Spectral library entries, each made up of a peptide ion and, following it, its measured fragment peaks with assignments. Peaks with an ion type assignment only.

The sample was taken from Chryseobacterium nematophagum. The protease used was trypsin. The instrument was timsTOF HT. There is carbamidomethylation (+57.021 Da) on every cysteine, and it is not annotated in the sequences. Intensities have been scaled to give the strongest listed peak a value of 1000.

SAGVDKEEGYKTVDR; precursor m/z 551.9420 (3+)
(301.170 62) <y5-17^2>
(490.261 214) <y4>
(522.932 122) <y14^3>
(539.760 63) <y9-18^2>
(618.360 163) <y5>
(711.353 37) <y12-17^2>
(719.861 72) <y12^2>
(739.372 70) <y13-18^2>
(816.372 56) <b8>
(838.442 133) <y7>
(967.479 49) <y8>
(1224.613 40) <y10>
(1339.646 237) <y11>
(1438.723 187) <y12>
(1495.740 1000) <y13>
(1566.774 167) <y14>
How sure: 99%

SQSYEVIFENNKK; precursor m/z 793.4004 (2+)
(285.117 52) <b3-18>
(303.132 44) <b3>
(380.145 33) <SYE internal>
(448.182 40) <b4-18>
(503.296 32) <y4>
(567.242 31) <a5>
(577.222 31) <b5-18>
(595.232 76) <b5>
(615.310 24) <y5-17>
(632.333 94) <y5>
(676.306 29) <b6-18>
(676.846 37) <y11-18^2>
(677.269 30) <b6-17>
(685.852 117) <y11^2>
(694.305 35) <b6>
(779.407 391) <y6>
(784.894 41) <parent-17^2>
(807.393 34) <b7>
(875.457 22) <y7-17>
(892.488 306) <y7>
(973.532 30) <y8-18>
(991.557 175) <y8>
(1120.606 137) <y9>
(1283.666 128) <y10>
(1370.693 128) <y11>
(1498.749 26) <y12>
(1585.791 1000) <parent>
How sure: 99%

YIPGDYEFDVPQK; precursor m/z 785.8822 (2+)
(372.224 111) <y3>
(586.314 36) <y5>
(862.428 47) <y7>
(1197.546 35) <y10>
(1294.598 1000) <y11>
(1407.661 47) <y12>
(1570.745 565) <parent>
How sure: 98%